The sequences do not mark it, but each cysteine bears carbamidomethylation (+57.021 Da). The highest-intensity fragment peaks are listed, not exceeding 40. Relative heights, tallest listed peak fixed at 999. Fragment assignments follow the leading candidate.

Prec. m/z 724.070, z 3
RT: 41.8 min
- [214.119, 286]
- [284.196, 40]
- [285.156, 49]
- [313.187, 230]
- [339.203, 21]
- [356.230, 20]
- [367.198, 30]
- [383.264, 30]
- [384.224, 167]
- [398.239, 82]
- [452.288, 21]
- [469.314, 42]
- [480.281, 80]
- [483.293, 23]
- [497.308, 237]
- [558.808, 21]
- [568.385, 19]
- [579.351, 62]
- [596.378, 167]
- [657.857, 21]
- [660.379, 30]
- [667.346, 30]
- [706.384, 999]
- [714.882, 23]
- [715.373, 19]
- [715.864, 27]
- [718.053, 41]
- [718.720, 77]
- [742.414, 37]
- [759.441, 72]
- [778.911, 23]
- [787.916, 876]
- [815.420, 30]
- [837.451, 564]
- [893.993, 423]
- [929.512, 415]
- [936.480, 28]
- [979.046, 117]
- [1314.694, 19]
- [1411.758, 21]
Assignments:
m/z 558.808: y(10)²⁺
m/z 657.857: y(12)²⁺ +PT
m/z 1411.758: y(13) +P
m/z 706.384: y(13)²⁺
m/z 787.916: y(14)²⁺ +Y
m/z 837.451: y(15)²⁺ +V
m/z 893.993: y(16)²⁺ +L
m/z 929.512: y(17)²⁺ +A
m/z 979.046: y(18)²⁺ +V
m/z 214.119: b(2) +VN
m/z 313.187: b(3) +V
m/z 384.224: b(4) +A
m/z 497.308: b(5) +L
m/z 596.378: b(6) +V
m/z 759.441: b(7) +Y
m/z 778.911: y(14)-H2O²⁺
m/z 367.198: b(4)-NH3
m/z 480.281: b(5)-NH3
m/z 579.351: b(6)-NH3
m/z 742.414: b(7)-NH3
m/z 356.230: a(4)
m/z 469.314: a(5)
m/z 568.385: a(6)
m/z 284.196: internal VAL
m/z 285.156: internal NVA
m/z 383.264: internal VALV
m/z 398.239: internal NVAL
Interpretation: VNVALVYPPTPTVISPCSKK
Posterior probability: 90%
PTMs: only the fixed ones
Elemental formula: C99H164N24O28S
Monoisotopic mass: 2169.1868 Da
Explained intensity: 93%
Measured neutral mass: 2169.188 Da

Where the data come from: Sample conditions: run type: standard. Fragmentation used: HCD. The peptides are synthetic standards.